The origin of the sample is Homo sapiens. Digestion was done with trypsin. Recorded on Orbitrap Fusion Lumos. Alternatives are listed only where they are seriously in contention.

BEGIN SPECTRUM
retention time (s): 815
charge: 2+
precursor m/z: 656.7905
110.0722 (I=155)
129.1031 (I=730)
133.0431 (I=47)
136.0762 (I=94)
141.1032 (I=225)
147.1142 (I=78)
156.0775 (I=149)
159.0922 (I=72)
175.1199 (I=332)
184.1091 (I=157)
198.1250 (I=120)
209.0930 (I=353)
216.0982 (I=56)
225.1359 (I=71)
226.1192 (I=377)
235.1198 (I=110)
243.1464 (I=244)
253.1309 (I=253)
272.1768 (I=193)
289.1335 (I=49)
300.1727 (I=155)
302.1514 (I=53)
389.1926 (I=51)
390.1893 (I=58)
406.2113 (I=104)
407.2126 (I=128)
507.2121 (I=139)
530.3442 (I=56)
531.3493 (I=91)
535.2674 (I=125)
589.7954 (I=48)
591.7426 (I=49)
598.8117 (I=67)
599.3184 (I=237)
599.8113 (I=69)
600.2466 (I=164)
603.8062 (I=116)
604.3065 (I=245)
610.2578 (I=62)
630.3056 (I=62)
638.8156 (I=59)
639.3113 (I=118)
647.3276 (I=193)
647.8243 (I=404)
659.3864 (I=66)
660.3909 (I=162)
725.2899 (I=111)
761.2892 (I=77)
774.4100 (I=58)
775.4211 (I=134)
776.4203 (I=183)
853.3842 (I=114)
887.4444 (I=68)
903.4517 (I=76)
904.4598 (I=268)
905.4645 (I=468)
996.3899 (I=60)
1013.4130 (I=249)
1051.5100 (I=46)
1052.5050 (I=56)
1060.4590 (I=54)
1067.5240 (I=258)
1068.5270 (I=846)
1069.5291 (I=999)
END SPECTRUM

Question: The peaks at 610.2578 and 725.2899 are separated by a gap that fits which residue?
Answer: Here the gap is 115.0321, a match for aspartate (D) with its residue mass of 115.0269.

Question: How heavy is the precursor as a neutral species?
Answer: M = (m/z − 1.00728) × 2 = 1311.566 Da.

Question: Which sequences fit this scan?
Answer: IWC[+57.0215]KDDQNPH - 0.99

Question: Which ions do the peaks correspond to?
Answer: 110.0722 imm(H) | 133.0431 imm(C(cam)) | 156.0775 y1 | 159.0922 imm(W) | 235.1198 y2-H2O | 253.1309 y2 | 272.1768 a2 | 300.1727 b2 | 507.2121 y8++ | 591.7426 y9-NH3++ | 600.2466 y9++ | 610.2578 y5 | 725.2899 y6 | 853.3842 y7 | 996.3899 y8-NH3 | 1013.4130 y8 | 1060.4590 b8

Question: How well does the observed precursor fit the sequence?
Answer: Expected m/z 656.7906; deviation -0.1 ppm.